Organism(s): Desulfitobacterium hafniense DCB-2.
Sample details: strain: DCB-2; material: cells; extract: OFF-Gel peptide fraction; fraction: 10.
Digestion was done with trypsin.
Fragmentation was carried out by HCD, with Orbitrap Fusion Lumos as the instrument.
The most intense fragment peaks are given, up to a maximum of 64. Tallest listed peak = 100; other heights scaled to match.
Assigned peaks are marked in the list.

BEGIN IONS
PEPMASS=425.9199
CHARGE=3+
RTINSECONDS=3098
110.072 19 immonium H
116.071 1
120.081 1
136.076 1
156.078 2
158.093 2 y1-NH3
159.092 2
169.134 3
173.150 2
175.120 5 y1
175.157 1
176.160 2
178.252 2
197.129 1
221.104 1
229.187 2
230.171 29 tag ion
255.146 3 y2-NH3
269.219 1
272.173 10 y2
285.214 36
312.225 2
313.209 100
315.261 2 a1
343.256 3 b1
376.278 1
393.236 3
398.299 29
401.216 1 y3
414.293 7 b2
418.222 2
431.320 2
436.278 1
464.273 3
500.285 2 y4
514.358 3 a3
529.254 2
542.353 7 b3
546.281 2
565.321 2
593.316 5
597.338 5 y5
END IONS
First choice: (+229.16)-IAQHPVEPR (0.99)
Mods: a TMT 6/10/11-plex tag on the N-terminus | Elemental formula: C54[13C]4H95N16[15N]O15 | Mass error: +6.3 ppm | From protein: S-adenosylmethionine:tRNA ribosyltransferase-isomerase (queA, B8FQV3) | Protein positions: 15-23 | Taxon: Desulfitobacterium hafniense | Precursor neutral mass: 1274.738 Da | Residues the ladder does not order: none